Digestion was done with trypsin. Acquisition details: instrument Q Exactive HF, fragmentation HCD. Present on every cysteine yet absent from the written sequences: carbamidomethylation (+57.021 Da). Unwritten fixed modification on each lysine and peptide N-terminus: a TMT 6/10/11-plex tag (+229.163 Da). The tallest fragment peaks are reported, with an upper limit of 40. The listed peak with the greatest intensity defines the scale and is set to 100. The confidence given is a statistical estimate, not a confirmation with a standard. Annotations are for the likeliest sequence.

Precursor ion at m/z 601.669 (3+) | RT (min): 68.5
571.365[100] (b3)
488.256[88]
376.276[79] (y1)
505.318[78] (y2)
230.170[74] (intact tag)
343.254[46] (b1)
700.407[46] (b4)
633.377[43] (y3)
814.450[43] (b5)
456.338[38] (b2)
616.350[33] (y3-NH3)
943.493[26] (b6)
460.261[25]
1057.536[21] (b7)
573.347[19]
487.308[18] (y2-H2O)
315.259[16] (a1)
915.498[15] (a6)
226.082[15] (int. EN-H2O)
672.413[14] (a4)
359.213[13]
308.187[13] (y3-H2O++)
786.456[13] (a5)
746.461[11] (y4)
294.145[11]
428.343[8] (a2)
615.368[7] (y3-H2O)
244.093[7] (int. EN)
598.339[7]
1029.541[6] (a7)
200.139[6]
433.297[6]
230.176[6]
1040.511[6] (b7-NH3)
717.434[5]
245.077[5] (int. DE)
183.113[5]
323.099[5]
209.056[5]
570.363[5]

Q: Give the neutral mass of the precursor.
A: 1801.985 Da, obtained as 3 × (m/z − 1.00728).

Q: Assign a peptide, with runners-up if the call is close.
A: LLDENENLQEK (99%)